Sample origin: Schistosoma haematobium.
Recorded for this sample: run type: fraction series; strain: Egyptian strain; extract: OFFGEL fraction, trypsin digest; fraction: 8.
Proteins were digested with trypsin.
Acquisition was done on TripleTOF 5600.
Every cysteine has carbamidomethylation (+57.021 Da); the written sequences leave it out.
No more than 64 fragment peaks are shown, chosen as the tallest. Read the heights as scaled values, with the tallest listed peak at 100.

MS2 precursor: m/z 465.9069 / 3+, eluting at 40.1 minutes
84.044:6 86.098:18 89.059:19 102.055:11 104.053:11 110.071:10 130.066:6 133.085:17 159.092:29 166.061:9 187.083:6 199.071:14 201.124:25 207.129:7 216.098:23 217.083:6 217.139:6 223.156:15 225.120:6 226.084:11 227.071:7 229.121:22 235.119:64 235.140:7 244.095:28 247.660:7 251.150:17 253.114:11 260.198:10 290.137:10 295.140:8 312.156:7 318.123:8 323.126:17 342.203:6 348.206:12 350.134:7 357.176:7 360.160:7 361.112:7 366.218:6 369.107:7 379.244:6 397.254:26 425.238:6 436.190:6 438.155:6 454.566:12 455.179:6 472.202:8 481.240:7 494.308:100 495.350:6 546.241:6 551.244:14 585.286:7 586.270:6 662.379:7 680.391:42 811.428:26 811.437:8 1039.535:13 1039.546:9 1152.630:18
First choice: NELDLMWPHLK (confident)
Elemental formula: C64H98N16O17S
Monoisotopic mass: 1394.7017 Da
Matched intensity: 61%
Peak labels: imm E-H2O = 84.044, imm L/I = 86.098, imm E = 102.055, imm M = 104.053, imm H = 110.071, imm W = 159.092, a2 = 216.098, HL-CO internal = 223.156, b2-H2O = 226.084, PH internal = 235.119, b2 = 244.095, y4^2 = 247.660, HL internal = 251.150, y2 = 260.198, LDL internal = 342.203, b3 = 357.176, DLM internal = 360.160, y3-H2O = 379.244, y3 = 397.254, b4-NH3 = 455.179, b4 = 472.202, y4 = 494.308, DLMW internal = 546.241, b5 = 585.286, y5 = 680.391, y6 = 811.428, y8 = 1039.535, y9 = 1152.630